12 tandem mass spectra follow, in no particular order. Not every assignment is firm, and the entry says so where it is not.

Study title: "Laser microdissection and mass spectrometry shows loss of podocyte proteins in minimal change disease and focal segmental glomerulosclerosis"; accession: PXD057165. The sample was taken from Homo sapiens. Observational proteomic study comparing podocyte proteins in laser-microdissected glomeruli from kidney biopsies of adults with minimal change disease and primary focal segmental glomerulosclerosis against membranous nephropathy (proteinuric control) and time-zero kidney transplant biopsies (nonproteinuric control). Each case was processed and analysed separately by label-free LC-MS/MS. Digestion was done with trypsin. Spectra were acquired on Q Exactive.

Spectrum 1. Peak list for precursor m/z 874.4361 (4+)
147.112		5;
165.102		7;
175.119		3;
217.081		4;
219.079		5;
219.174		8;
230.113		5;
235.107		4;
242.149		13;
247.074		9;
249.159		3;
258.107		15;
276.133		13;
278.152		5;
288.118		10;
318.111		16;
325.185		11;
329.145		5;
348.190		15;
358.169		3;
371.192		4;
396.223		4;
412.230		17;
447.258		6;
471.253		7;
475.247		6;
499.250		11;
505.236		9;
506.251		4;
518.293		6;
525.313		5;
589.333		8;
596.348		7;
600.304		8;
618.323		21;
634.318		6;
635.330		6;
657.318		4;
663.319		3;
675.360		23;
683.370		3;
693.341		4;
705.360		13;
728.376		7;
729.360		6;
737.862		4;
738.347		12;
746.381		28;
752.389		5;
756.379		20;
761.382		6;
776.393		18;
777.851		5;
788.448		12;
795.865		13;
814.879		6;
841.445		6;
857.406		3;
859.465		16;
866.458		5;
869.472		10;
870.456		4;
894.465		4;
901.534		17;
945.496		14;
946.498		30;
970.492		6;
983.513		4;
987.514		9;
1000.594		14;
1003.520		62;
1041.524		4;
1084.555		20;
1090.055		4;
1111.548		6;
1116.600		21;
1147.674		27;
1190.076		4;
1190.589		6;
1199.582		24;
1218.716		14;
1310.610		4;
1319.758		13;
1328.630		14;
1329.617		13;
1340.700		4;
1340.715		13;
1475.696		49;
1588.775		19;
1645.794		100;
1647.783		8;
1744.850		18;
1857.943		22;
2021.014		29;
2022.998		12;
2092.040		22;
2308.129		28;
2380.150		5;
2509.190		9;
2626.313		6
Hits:
  FQSAAIGALQEASEAYLVGLFEDTNLC(+57.02)AIH(+57.02)AK (0.75)
Peak annotations: 147.112 (y1+), 412.230 (y3+), 525.313 (y4+), 596.348 (y5+), 756.379 (y6+), 869.472 (y7+), 983.513 (y8+), 1084.555 (y9+), 1199.582 (y10+), 600.304 (y10++), 1328.630 (y11+), 1475.696 (y12+), 738.347 (y12++), 1588.775 (y13+), 1645.794 (y14+), 1744.850 (y15+), 1857.943 (y16+), 2021.014 (y17+), 2092.040 (y18+), 2308.129 (y20+), 1190.076 (y21++), 276.133 (b2+), 505.236 (b5+), 618.323 (b6+), 746.381 (b8+), 859.465 (b9+), 987.514 (b10+), 1310.610 (y11-H2O+), 814.879 (y14-NH3++), 728.376 (b8-H2O+), 729.360 (b8-NH3+), 841.445 (b9-H2O+), 970.492 (b10-NH3+), 217.081 (internal SE), 230.113 (internal SAA), 235.107 (internal AY), 242.149 (internal LQ), 258.107 (internal QE), 288.118 (internal EAS), 329.145 (internal QEA), 348.190 (internal AYL), 358.169 (internal QSAA), 371.192 (internal LQE), 447.258 (internal AYLV)

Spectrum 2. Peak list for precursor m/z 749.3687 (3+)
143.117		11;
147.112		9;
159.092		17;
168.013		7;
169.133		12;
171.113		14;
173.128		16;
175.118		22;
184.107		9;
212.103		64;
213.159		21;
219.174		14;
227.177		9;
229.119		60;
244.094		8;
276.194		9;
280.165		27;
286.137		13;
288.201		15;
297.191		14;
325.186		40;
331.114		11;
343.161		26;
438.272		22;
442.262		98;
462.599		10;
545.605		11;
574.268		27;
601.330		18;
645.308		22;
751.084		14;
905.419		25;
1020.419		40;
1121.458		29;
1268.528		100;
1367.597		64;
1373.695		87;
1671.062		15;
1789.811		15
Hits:
  (+57.02)-GPLLVQDVVFTDEMAHFDR (0.70)
Peak annotations: 175.118 (y1+), 574.268 (y4+), 645.308 (y5+), 1020.419 (y8+), 1121.458 (y9+), 1268.528 (y10+), 1367.597 (y11+), 212.103 (b2+), 325.186 (b3+), 438.272 (b4+), 184.107 (a2+), 297.191 (a3+), 213.159 (internal LV), 227.177 (internal LL), 244.094 (internal QD), 343.161 (internal VQD)

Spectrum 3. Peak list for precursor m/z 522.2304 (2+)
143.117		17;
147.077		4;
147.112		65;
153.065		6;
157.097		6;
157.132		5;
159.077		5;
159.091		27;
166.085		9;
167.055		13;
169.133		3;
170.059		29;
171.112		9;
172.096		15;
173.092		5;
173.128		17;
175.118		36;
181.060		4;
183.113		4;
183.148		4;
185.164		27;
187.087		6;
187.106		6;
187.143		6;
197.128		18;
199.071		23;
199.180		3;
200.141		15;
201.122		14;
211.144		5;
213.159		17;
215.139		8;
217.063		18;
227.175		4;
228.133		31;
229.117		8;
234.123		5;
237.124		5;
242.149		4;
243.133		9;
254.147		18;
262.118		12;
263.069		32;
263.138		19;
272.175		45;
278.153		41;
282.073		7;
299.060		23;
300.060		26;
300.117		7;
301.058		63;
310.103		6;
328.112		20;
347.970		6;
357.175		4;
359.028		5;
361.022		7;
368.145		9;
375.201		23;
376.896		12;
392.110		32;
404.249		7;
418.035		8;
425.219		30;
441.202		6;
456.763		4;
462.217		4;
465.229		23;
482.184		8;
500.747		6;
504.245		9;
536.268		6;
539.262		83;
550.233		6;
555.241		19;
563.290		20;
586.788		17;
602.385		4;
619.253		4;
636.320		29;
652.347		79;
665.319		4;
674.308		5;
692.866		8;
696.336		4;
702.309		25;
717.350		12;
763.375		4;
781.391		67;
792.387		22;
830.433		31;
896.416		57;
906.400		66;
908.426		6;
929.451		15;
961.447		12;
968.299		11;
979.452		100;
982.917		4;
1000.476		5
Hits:
  M(+15.99)DEINFMK (0.99)
Calculated monoisotopic mass: 1042.4464 Da
Peak annotations: 147.112 (y1+), 278.153 (y2+), 425.219 (y3+), 539.262 (y4+), 652.347 (y5+), 781.391 (y6+), 896.416 (y7+), 263.069 (b2+), 392.110 (b3+), 763.375 (y6-H2O+), 199.071 (b2-CH4SO+), 328.112 (b3-CH4SO+), 555.241 (b5-CH4SO+), 702.309 (b6-CH4SO+), 357.175 (internal EIN), 375.201 (internal INF), 504.245 (internal EINF)

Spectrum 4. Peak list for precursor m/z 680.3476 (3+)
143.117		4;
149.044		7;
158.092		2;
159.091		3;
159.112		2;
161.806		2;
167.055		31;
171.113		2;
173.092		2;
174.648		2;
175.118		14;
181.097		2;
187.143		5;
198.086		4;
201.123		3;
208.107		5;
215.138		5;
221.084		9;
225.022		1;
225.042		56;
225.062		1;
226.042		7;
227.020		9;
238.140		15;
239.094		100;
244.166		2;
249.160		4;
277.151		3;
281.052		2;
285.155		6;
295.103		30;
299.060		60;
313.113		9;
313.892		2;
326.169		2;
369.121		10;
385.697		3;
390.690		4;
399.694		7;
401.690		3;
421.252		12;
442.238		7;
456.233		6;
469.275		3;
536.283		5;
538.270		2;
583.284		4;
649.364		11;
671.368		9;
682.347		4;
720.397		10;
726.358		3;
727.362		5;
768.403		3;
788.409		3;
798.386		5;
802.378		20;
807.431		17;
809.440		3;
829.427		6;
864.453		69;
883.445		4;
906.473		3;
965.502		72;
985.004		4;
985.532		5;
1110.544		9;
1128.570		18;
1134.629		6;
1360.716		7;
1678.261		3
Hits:
  M(+15.99)KPLD(-18.01)GSALYTGSALDFVR (0.65)
  MKP(+15.99)LD(-18.01)GSALYTGSALDFVR (0.15)
  M(+15.99)KPLDGS(-18.01)ALYTGSALDFVR (0.05)
The peaks do not settle the modification site.
Peak annotations for the first candidate: 175.118 (y1+), 421.252 (y3+), 536.283 (y4+), 649.364 (y5+), 720.397 (y6+), 807.431 (y7+), 864.453 (y8+), 965.502 (y9+), 1128.570 (y10+), 583.284 (b5+), 798.386 (b8+), 399.694 (b8++), 456.233 (b9++), 158.092 (y1-NH3+), 1110.544 (y10-H2O+), 390.690 (b8-H2O++), 313.113 (internal D(-18.01)GSA)

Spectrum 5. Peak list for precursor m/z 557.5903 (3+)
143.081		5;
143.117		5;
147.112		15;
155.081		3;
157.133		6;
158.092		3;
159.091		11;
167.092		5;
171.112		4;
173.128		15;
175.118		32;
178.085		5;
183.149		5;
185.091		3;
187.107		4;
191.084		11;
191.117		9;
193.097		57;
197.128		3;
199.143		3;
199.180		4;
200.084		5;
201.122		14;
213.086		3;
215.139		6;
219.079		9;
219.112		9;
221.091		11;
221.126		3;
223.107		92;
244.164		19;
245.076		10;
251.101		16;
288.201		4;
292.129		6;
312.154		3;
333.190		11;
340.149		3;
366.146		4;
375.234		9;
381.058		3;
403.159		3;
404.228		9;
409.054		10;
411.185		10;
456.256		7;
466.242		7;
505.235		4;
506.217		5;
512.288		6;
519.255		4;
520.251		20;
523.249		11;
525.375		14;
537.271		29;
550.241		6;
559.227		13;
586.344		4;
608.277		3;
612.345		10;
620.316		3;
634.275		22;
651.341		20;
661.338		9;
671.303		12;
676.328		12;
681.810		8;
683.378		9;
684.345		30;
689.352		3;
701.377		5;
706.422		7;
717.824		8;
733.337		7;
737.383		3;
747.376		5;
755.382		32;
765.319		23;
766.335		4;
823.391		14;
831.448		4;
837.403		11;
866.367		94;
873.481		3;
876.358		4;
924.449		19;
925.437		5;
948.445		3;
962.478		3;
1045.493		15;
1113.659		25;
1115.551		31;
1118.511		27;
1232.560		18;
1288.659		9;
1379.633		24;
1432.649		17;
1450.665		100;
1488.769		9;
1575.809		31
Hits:
  GYAFNH(+57.02)SADFETVR (0.70)
Peak annotations: 175.118 (y1+), 375.234 (y3+), 651.341 (y5+), 837.403 (y7+), 924.449 (y8+), 1118.511 (y9+), 1232.560 (y10+), 1379.633 (y11+), 1450.665 (y12+), 221.091 (b2+), 292.129 (b3+), 158.092 (y1-NH3+), 608.277 (y10-NH3++), 681.810 (y11-NH3++), 1432.649 (y12-H2O+), 193.097 (a2+)

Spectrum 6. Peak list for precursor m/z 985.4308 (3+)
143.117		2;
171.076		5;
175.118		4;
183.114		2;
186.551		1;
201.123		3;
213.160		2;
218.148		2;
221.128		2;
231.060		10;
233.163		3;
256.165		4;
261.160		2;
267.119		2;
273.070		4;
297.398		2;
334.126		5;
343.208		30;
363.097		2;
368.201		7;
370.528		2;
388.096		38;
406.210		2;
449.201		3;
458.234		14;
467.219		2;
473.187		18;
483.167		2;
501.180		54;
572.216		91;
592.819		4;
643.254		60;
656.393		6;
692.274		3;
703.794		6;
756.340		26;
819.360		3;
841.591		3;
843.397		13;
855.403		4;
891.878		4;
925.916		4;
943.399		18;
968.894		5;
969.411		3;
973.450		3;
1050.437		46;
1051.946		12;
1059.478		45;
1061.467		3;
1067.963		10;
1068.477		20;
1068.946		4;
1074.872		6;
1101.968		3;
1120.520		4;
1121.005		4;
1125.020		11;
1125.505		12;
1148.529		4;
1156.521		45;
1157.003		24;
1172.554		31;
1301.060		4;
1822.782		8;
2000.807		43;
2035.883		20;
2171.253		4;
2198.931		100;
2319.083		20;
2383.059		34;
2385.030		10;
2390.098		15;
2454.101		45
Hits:
  LFEGENEHLSSM(+15.99)N(+0.98)NYLSETYQEFR (0.55)
  LFEGENEHLSSM(+15.99)NN(+0.98)YLSETYQEFR (0.30)
The peaks do not settle the modification site.
Peak annotations for the first candidate: 175.118 (y1+), 843.397 (y6+), 1059.478 (y8+), 1172.554 (y9+), 943.399 (y15++), 1068.477 (y17++), 261.160 (b2+), 819.360 (b7+), 1156.521 (b10+), 891.878 (b15++), 233.163 (a2+)

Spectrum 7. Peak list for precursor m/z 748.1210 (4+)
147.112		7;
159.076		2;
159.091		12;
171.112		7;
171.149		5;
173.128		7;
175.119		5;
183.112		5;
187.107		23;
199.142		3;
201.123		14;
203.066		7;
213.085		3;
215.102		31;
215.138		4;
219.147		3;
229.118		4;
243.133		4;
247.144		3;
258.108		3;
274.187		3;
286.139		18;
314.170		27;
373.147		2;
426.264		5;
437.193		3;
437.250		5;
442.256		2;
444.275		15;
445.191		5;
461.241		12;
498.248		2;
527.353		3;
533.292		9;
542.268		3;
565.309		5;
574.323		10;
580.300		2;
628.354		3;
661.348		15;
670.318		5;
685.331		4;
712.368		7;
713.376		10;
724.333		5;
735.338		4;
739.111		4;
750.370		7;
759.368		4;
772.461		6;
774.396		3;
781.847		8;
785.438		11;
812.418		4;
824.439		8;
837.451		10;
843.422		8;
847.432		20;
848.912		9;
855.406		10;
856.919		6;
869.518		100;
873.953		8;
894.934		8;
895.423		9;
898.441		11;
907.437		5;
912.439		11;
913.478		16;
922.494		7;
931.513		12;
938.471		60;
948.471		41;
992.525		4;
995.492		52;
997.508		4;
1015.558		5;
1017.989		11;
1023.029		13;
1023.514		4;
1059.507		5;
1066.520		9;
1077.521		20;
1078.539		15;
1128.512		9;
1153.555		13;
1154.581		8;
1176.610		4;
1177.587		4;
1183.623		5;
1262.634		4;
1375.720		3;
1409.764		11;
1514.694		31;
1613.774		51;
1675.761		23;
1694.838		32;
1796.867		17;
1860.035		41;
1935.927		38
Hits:
  M(+15.99)LLAD(-18.01)QGQSWKEEVVTVETWQEGSLK (0.70)
  M(+15.99)LLADQGQS(-18.01)WKEEVVTVETWQEGSLK (0.05)
The peaks do not settle the modification site.
Peak annotations for the first candidate: 147.112 (y1+), 533.292 (y5+), 661.348 (y6+), 847.432 (y7+), 948.471 (y8+), 1077.521 (y9+), 1176.610 (y10+), 712.368 (y18+++), 542.268 (b5+), 670.318 (b6+), 855.406 (b8+), 1128.512 (b10+), 1514.694 (b13+), 1613.774 (b14+), 856.919 (b15++), 907.437 (b16++), 1059.507 (y9-H2O+), 1694.838 (b15-H2O+), 1796.867 (b16-NH3+), 898.441 (b16-H2O++), 159.091 (immonium W)

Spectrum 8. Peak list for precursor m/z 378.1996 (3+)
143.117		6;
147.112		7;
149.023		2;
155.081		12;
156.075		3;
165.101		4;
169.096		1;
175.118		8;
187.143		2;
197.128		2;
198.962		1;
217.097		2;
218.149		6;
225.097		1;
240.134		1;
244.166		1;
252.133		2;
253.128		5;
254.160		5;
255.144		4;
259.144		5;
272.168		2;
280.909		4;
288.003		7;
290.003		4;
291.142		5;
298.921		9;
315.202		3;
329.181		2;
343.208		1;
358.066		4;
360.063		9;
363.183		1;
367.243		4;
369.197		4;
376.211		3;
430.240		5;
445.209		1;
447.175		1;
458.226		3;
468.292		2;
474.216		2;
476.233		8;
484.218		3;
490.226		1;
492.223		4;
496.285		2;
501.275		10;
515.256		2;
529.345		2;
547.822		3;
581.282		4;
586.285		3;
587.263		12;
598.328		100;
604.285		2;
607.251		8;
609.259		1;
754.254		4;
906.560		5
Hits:
  GK(+14.02)EEEEKAAK (0.20)
  GKE(+14.02)EEEKAAK (0.20)
The peaks do not settle the modification site.
Peak annotations for the first candidate: 147.112 (y1+), 218.149 (y2+), 329.181 (b3+), 458.226 (b4+), 587.263 (b5+)

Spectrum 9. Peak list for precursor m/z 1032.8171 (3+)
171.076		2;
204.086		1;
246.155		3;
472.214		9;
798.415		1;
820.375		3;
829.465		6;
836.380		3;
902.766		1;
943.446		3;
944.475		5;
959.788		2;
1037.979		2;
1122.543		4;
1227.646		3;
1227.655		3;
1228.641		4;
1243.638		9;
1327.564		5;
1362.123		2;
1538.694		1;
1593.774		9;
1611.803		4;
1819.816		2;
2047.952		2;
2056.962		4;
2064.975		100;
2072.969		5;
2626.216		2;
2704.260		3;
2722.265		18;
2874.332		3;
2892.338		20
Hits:
  GFP(+15.99)GPP(+15.99)GPDGLP(+15.99)GSM(+15.99)GPP(+15.99)GTP(+15.99)SVDHGFLVTR (0.20)
  GFP(+15.99)GPP(+15.99)GPDGLP(+15.99)GSM(+15.99)GP(+15.99)P(+15.99)GTPSVDHGFLVTR (0.15)
The peaks do not settle the modification site.
Peak annotations for the first candidate: 829.465 (y7+), 1243.638 (y11+), 1611.803 (y15+), 2072.969 (y20+), 2722.265 (y27+), 2892.338 (y29+), 472.214 (b5+), 943.446 (y18-NH3++), 2704.260 (y27-H2O+), 2874.332 (y29-H2O+)

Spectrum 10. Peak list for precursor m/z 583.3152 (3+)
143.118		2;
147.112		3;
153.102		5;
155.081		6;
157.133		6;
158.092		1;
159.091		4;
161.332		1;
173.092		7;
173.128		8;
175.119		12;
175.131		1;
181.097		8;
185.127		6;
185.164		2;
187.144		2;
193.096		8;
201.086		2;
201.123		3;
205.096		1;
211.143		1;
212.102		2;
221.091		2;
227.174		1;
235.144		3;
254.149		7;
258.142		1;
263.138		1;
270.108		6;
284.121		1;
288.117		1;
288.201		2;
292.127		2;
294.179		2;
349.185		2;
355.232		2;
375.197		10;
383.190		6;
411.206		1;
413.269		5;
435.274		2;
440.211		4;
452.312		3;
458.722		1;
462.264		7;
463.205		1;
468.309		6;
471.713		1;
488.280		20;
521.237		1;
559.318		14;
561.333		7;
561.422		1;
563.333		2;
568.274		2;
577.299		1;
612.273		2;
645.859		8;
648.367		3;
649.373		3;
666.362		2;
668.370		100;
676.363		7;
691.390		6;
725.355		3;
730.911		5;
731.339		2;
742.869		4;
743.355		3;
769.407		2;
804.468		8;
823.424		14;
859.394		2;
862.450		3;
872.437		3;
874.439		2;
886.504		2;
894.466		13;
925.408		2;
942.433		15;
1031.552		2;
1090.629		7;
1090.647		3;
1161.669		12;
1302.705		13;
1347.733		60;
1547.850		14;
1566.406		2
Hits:
  GPLGDQYQTVKALAER picked at isotope +2 (0.99)
Calculated monoisotopic mass: 1744.9108 Da
Peak annotations: 175.119 (y1+), 375.197 (y3+), 488.280 (y4+), 559.318 (y5+), 155.081 (b2+), 440.211 (b5+), 568.274 (b6+), 731.339 (b7+), 859.394 (b8+), 158.092 (y1-NH3+), 942.433 (b9-H2O+)

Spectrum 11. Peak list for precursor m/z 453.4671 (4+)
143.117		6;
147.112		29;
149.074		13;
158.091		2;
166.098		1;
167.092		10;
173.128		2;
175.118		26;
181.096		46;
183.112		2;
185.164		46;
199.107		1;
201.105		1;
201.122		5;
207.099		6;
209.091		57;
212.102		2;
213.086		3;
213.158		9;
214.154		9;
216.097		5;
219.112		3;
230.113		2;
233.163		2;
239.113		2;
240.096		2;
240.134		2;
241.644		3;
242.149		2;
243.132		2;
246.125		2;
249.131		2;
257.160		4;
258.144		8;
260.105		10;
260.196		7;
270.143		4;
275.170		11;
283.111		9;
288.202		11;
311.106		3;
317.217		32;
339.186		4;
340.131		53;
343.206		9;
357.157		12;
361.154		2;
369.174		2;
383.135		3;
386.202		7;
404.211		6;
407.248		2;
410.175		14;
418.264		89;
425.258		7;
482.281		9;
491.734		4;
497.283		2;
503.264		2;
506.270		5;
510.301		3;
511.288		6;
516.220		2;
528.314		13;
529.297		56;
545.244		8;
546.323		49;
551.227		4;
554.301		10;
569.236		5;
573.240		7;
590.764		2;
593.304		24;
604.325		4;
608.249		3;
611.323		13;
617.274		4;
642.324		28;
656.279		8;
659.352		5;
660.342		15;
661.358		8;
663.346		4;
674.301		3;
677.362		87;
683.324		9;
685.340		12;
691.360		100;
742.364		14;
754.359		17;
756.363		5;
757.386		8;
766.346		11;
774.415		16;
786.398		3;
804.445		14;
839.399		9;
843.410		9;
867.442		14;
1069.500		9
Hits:
  KHEAFESDLAAH(+57.02)QDR (0.40)
Peak annotations: 175.118 (y1+), 683.324 (y5+), 754.359 (y6+), 867.442 (y7+), 491.734 (y8++), 1069.500 (y9+), 742.364 (b6+), 158.091 (y1-NH3+), 369.174 (y6-NH3++), 590.764 (y10-H2O++), 249.131 (b2-NH3+)

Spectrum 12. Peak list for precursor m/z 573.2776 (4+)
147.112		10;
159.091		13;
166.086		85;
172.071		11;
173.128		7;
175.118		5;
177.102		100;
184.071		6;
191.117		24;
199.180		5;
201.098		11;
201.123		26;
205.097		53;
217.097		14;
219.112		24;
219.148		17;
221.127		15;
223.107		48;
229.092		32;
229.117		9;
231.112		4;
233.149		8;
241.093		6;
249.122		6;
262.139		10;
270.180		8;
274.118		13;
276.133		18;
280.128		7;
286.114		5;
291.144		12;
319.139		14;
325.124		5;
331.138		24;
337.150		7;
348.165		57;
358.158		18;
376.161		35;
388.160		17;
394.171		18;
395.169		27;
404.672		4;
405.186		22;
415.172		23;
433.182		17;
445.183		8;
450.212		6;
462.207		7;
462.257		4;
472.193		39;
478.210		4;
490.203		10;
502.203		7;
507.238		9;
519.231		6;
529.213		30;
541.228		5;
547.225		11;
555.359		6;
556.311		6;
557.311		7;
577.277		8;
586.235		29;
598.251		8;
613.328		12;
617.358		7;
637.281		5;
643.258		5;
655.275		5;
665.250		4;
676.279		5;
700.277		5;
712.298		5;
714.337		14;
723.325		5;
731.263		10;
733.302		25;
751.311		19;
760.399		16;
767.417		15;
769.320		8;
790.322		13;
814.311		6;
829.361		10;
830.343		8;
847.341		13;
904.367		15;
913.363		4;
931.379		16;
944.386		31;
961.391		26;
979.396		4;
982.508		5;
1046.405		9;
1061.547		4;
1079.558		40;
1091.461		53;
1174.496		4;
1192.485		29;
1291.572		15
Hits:
  C(+57.02)LGSWFNLGVLDSNFMANNK picked at isotope +3 (0.40)
Peak annotations: 147.112 (y1+), 274.118 (b2+), 331.138 (b3+), 751.311 (b6+), 586.235 (b5-H2O+), 733.302 (b6-H2O+), 847.341 (b7-H2O+), 159.091 (immonium W)